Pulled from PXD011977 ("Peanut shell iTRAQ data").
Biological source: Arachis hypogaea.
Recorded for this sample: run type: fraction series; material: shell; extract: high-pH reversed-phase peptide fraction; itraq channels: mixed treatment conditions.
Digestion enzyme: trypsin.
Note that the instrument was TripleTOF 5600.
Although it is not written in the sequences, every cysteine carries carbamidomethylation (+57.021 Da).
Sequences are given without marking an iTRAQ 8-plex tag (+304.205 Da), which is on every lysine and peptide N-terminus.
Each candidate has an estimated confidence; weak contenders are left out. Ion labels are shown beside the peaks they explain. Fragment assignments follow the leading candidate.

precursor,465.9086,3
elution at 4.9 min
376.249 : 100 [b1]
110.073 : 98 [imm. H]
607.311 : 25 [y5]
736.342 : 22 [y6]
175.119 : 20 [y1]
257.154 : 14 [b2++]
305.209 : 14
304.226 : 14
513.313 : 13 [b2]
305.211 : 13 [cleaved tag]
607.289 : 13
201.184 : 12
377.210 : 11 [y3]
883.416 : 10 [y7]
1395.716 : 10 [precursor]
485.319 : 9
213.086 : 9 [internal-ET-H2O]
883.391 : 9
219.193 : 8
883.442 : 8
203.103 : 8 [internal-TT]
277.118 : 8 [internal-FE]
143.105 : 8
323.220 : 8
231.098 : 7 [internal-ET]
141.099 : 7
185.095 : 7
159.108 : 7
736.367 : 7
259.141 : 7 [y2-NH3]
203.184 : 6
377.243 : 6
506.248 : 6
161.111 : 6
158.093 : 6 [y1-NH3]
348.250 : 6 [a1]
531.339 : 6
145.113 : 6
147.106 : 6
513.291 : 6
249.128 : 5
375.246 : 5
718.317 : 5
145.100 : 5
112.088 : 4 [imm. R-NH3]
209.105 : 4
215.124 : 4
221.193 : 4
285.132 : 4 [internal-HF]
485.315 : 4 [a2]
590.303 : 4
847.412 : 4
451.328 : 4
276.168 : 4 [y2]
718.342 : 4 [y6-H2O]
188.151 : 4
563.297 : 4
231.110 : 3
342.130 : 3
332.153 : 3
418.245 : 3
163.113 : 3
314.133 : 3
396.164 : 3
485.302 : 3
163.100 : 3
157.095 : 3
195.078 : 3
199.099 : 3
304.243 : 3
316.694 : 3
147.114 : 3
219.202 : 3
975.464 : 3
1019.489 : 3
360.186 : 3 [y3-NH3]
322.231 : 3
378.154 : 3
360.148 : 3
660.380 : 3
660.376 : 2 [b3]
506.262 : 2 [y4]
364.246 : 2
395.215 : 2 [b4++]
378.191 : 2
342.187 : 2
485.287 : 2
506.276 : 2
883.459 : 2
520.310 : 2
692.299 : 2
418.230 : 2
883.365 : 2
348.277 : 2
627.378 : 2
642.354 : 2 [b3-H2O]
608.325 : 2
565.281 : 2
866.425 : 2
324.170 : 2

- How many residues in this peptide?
  Peptide length = 9 residues.

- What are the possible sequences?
  AHFETETTR - very strong, 99%

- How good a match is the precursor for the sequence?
  Theoretical m/z = 465.9105, thus error = -4.1 ppm.